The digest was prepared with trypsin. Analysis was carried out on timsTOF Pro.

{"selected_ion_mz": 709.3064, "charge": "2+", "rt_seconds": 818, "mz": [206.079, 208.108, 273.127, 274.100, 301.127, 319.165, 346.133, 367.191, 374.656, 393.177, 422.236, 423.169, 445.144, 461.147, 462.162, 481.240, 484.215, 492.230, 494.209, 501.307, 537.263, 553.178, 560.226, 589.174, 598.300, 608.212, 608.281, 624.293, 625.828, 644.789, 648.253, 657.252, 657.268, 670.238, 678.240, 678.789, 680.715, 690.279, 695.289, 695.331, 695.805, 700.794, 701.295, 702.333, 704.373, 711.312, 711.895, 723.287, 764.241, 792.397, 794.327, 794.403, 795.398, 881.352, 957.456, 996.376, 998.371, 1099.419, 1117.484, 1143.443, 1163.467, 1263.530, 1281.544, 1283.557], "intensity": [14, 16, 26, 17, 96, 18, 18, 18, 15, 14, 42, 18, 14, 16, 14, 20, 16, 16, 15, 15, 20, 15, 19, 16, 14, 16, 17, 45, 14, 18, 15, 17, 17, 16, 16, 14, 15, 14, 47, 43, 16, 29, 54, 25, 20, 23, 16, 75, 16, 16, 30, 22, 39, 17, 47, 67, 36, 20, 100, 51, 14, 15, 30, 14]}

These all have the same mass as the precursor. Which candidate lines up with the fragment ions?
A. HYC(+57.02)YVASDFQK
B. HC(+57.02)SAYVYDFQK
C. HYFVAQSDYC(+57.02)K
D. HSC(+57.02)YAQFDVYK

Answer: A
b and y ions matched to peaks: 13 for A, 5 for B, 2 for C and 0 for D.

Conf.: high, 99%
Annotation: y9 (1117.484), b2 (301.127), b5 (723.287), b8 (996.376), b9 (1143.443), y8 (957.456), a5 (695.289), y5 (624.293), y6 (695.331), y3 (422.236), b6 (794.327), precursor-NH3 2+ (700.794), a2 (273.127), y7 (794.403), y4 (537.263), int(C(+57.02)YV) (423.169), int(ASD) (274.100), b7 (881.352), y10-NH3 (1263.530)